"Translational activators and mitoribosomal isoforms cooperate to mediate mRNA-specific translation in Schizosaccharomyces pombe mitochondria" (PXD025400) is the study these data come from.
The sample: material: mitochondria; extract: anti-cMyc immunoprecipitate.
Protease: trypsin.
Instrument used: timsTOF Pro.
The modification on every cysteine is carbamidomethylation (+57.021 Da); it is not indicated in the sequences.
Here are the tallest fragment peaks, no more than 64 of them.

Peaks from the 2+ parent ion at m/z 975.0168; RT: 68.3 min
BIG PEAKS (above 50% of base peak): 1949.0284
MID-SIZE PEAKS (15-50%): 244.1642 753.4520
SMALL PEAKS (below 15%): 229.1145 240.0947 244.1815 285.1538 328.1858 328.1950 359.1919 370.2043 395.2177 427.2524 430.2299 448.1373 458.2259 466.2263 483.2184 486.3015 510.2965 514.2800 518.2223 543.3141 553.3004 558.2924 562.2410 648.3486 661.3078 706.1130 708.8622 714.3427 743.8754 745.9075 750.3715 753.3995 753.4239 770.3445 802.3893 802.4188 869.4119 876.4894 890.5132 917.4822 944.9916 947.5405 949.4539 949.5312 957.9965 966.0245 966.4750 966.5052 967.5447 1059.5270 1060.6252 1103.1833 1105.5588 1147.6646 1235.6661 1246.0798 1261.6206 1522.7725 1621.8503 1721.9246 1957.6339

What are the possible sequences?
  DLVVSSNSSLGHPILADPK | 0.99

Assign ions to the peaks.
* 229.1145 = b2
* 244.1642 = y2
* 328.1858 = b3
* 359.1919 = y3
* 427.2524 = b4
* 430.2299 = y4
* 514.2800 = b5
* 543.3141 = y5
* 753.4520 = y7
* 802.3893 = b8
* 802.4188 = y16-H2O++
* 890.5132 = y8
* 947.5405 = y9
* 966.0245 = p-H2O++
* 966.5052 = p-NH3++
* 1059.5270 = b11
* 1060.6252 = y10
* 1147.6646 = y11
* 1522.7725 = y15
* 1621.8503 = y16
* 1949.0284 = p

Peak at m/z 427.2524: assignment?
Ion: b4. m/z: 427.2524. Corresponds to the first 4 residues (DLVV), charge 1+.

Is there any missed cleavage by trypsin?
There are none.

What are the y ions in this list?
y2, y3, y4, y5, y7, y8, y9, y10, y11, y15 and y16.

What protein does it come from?
DNA-directed RNA polymerase II subunit RPB3 (rpb3, P37382), residues 121 to 139.